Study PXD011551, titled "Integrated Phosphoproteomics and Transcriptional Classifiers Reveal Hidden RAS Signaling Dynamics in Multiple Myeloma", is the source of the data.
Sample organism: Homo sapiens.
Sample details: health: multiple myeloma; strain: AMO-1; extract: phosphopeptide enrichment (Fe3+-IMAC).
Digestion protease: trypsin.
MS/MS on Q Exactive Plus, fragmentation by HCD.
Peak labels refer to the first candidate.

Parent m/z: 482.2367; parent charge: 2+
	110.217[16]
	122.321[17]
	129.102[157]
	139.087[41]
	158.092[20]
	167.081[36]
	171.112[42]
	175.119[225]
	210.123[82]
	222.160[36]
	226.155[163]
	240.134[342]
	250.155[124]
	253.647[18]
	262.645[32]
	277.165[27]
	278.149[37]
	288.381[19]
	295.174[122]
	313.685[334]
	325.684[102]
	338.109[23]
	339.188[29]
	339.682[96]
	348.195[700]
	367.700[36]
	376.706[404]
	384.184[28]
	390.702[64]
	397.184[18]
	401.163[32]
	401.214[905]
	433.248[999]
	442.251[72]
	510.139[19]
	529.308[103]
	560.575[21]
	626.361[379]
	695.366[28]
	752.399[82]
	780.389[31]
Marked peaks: {"433.248": "p-H3PO4²⁺", "401.214": "y3", "348.195": "y6-H3PO4²⁺", "376.706": "y7-H3PO4²⁺", "626.361": "y5", "240.134": "b3-H3PO4", "313.685": "y5²⁺", "175.119": "y1", "226.155": "internal PK", "529.308": "y4", "752.399": "y7-H3PO4", "171.112": "b2", "384.184": "y3-NH3", "338.109": "b3", "158.092": "y1-NH3", "397.184": "y6²⁺"}
Candidates:
* LGS[Phospho]PKPER - 0.99
Formula: C38H67N12O15P
Precursor mass error: +0.2 ppm
Matched intensity: 79%
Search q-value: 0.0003
Protein's organism: Homo sapiens
Observed mass: 962.459 Da
Order taken from the database: L1-G2, P6-E7